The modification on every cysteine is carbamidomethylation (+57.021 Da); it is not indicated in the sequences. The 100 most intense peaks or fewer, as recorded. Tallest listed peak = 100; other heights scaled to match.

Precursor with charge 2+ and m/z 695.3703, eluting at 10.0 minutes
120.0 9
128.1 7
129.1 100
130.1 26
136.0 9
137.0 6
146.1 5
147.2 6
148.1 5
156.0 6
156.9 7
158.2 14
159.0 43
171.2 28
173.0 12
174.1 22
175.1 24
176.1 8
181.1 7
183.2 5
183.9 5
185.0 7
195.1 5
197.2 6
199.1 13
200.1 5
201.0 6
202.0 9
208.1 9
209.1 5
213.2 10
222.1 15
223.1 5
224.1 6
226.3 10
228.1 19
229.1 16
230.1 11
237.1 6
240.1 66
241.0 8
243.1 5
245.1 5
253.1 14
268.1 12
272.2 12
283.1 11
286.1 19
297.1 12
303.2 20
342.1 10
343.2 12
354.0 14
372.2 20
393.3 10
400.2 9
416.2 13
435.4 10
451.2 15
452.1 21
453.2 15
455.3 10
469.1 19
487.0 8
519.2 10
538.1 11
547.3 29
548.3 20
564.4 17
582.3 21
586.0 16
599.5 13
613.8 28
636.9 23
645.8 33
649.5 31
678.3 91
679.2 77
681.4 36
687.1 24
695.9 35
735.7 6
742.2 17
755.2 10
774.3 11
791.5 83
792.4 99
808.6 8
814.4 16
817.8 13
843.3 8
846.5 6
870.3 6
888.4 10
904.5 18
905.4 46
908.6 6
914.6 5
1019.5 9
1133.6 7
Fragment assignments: y1 +R (175.1), y2 +Q (303.2), y3 +L (416.2), y4 +M (547.3), y5 +M (678.3), y6 +I (791.5), y7 +L (904.5), b3 +EKN (372.2), y2-17 (286.1), b2-18 (240.1), b5-17 (582.3)
Sequence: EKNNLIMMLQR
Confidence in the match: secure, 99%
Elemental formula: C58H104N18O17S2
Backbone bonds with an ion: 8 of 10
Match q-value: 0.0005
Neutral mass: 1388.726 Da

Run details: The digesting enzyme was trypsin. Acquired on Orbitrap Fusion Lumos. Expect fragment mass errors of up to 0.5 m/z.